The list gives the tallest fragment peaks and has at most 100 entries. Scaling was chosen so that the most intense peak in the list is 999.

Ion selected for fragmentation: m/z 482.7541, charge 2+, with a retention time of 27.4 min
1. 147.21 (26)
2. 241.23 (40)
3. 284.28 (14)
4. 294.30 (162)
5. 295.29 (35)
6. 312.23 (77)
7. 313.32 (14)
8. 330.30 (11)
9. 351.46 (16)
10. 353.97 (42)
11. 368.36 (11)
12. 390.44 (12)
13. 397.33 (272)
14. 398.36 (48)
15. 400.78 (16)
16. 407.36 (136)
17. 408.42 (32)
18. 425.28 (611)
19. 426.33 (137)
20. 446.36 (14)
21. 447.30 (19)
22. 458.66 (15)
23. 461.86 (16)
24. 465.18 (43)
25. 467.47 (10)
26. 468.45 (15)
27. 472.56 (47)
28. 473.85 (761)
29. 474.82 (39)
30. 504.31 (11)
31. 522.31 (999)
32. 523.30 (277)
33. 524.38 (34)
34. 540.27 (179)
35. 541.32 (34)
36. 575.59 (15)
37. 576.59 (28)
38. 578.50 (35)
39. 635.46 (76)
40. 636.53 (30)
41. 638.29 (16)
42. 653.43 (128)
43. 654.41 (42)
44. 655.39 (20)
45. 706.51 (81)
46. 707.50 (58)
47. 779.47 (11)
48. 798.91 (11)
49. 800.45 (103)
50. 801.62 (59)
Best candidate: EEALDIFK
Assignment confidence: high, 99%
Alternative assignments: none close
PTMs: none
Monoisotopic mass: 963.4913 Da
Mass error: +2.4 ppm
Explained intensity: 80%
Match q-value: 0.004
Protein match: Probable eukaryotic initiation factor 4A (LINF_320009100, A0A6L0XLA9)
Assignments: {"y1": 147.21, "b2-H2O": 241.23, "y2": 294.30, "b3-H2O": 312.23, "y6^2": 353.97, "y3": 407.36, "y3 isotope": 408.42, "b4-H2O": 425.28, "b4-H2O isotope": 426.33, "precursor-H2O^2": 473.85, "y4": 522.31, "y4 isotope": 523.30, "b5-H2O": 540.27, "y5": 635.46, "y5 isotope": 636.53, "b6-H2O": 653.43, "y6": 706.51, "b7-H2O": 800.45, "b7-H2O isotope": 801.62}

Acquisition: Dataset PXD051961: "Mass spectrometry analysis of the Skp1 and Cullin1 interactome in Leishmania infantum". The sample was sourced from Leishmania infantum. Protease for the digest: trypsin. Precursors were fragmented using CID; instrument: LTQ Orbitrap Velos. The fragment scans are low resolution (about ±0.5 m/z).